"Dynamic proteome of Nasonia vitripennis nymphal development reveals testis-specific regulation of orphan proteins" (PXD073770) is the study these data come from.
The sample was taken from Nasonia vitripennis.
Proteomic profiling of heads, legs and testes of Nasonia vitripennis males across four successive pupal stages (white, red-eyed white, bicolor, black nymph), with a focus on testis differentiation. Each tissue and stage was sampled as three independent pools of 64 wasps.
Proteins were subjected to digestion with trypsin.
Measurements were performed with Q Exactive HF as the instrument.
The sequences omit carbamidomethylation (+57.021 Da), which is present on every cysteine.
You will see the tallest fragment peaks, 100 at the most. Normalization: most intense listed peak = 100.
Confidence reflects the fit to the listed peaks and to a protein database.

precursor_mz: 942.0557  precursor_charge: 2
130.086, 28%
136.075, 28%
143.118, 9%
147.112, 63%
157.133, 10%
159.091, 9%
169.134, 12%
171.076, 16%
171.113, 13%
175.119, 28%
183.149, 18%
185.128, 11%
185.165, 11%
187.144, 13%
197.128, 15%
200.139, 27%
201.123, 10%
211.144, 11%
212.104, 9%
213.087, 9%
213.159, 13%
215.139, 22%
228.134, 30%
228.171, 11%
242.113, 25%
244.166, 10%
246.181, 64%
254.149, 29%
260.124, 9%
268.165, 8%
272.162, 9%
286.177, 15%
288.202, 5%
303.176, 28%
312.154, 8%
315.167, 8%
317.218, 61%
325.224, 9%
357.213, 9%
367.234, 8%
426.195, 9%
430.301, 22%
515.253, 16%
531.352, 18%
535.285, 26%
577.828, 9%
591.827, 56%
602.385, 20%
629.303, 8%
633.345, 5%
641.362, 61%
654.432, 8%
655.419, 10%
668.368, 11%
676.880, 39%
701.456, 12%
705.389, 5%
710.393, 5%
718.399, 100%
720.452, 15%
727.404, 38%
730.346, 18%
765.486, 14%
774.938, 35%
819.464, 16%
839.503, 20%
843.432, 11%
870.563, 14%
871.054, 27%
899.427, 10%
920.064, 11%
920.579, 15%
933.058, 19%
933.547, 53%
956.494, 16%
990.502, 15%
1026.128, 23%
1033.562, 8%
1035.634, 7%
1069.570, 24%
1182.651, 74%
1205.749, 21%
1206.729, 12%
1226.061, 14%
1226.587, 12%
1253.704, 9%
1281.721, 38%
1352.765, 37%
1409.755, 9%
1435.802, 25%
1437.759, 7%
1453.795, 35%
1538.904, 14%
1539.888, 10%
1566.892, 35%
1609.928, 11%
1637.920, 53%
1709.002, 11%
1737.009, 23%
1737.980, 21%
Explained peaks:
718.399,b14-H2O++
1182.651,b11+
246.181,y2+
147.112,y1+
641.362,b12++
317.218,y3+
591.827,b11++
1637.920,b16+
933.547,p-NH3++
676.880,b13++
727.404,b14++
1281.721,b12+
1352.765,b13+
1566.892,b15+
1453.795,b14+
774.938,b15-H2O++
228.134,b2+
254.149,internal-VAT-H2O
130.086,y1-NH3+
200.139,a2+
535.285,b10++
1435.802,b14-H2O+
1069.570,b10+
1737.009,b17+
430.301,y4+
215.139,internal-TI
602.385,y6+
933.058,p-H2O++
531.352,y5+
515.253,b5+
819.464,b16++
956.494,b9+
197.128,internal-TI-H2O
720.452,y14++
286.177,internal-ATI
171.113,internal-GL
187.144,internal-TI-CO
213.159,internal-IV
701.456,y7+
185.128,internal-IA
185.165,internal-IV-CO
1709.002,a17+
668.368,b13-NH3++
1609.928,a16+
228.171,y2-H2O+
157.133,internal-IA-CO
201.123,internal-LS
357.213,internal-ATIA
426.195,b4-H2O+
272.162,internal-VAT
143.118,internal-GL-CO
268.165,internal-ATI-H2O
315.167,b3+
Peptide call: NLSEAGLRDLIVATIAVK, 0.99
Modifications: none | Precursor error: +4.3 ppm | Bond coverage: 13 of 17 | Protein's organism: Nasonia vitripennis | Measured neutral mass: 1882.097 Da | Stretches of unproven order: N1-L2, G6-D9